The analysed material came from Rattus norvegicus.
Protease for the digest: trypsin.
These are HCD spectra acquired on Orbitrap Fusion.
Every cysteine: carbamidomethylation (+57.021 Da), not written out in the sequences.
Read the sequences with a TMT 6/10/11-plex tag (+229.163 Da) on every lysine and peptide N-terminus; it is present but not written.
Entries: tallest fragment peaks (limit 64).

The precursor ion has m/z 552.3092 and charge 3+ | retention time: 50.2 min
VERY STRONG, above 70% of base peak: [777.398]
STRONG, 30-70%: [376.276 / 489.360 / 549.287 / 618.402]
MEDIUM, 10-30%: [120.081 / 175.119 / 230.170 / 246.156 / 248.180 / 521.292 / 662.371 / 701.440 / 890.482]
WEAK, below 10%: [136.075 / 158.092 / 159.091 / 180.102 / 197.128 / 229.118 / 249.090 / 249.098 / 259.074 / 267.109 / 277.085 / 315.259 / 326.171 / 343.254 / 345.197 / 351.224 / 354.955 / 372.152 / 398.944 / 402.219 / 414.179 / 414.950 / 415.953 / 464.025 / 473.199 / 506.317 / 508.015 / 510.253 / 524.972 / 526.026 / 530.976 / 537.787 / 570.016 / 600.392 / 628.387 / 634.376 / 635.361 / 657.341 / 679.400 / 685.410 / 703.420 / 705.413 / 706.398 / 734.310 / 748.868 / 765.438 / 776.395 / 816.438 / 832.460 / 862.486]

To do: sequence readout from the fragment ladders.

The precursor's neutral mass is 1653.906 Da, given m/z 552.3092 and charge 3+.

y series, C-terminal residue first, counted from water plus a proton (19.018):
y1 376.276: +357.258 = K(+229.16)
y2 489.360: +113.084 = L/I
y3 618.402: +129.042 = E
y4 765.438: +147.036 = M(+15.99)
Subtract the last y ion from the whole peptide (MH+): 889.48 = an unresolved gap

Reading the b ions from the N-terminus, with a proton (1.007) as the start:
b1 345.197: +344.190 = D with the terminal +229.16
b2 402.219: +57.022 = G
b3 549.287: +147.068 = F
b4 662.371: +113.084 = L/I
b5 777.398: +115.027 = D
b6 890.482: +113.084 = L/I

Match: DGFIDLM(+15.99)ELK, calculated mass 1653.905 Da. The ladders do not distinguish L from I.

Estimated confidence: 99%
Annotated peaks: 376.276 -> y1 | 489.360 -> y2 | 618.402 -> y3 | 765.438 -> y4 | 345.197 -> b1 | 402.219 -> b2 | 549.287 -> b3 | 662.371 -> b4 | 777.398 -> b5 | 890.482 -> b6 | 600.392 -> y3-H2O | 701.440 -> y4-CH4SO | 521.292 -> a3 | 634.376 -> a4 | 862.486 -> a6 | 530.976 -> p-CH4SO³⁺ | 229.118 -> internal-ID | 249.090 -> internal-M(+15.99)E-CO | 259.074 -> internal-M(+15.99)E-H2O | 277.085 -> internal-M(+15.99)E | 120.081 -> immonium F | 230.170 -> tag ion